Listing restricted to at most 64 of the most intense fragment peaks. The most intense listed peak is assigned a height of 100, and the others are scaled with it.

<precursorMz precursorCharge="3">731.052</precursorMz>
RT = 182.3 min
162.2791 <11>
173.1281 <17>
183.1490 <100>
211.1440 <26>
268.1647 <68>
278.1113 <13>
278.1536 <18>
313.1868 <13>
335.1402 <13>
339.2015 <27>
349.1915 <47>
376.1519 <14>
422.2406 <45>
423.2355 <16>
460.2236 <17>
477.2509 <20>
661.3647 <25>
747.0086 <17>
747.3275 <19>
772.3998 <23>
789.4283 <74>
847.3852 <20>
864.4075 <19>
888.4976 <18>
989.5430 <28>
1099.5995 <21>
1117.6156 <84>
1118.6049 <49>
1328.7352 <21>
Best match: ETYNSLGVPIGATVQAIQAMK - high
Modifications: none
Backbone bonds with an ion: 9 of 20
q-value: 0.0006
Residues whose order the peaks leave open: E1-V8, P9-I10, G11-A12, A16-I17, M20-K21
Fragment ions:
183.1490 → internal PI-CO
211.1440 → internal PI
268.1647 → internal PIG
278.1113 → internal YN
278.1536 → y2
313.1868 → internal QAI
339.2015 → internal PIGA
349.1915 → y3
376.1519 → b3-H2O
460.2236 → y4-NH3
477.2509 → y4
661.3647 → y6
747.3275 → b7-H2O
772.3998 → y7-NH3
789.4283 → y7
847.3852 → b8-NH3
864.4075 → b8
888.4976 → y8
989.5430 → y9
1099.5995 → y11-H2O
1117.6156 → y11

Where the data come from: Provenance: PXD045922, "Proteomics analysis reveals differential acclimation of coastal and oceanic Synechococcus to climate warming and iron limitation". Cells filtered onto 0.2 µm filters, proteins extracted in HEPES buffer and digested with trypsin on magnetic beads; nano reverse-phase C18 LC with 220 min gradient on Q Exactive, data-dependent top-15 MS/MS; spectral counting. Sample details: organism: Synechococcus sp; material: cells; medium: Aquil synthetic seawater. Digestion of the proteins employed trypsin. Acquisition was done on Q Exactive.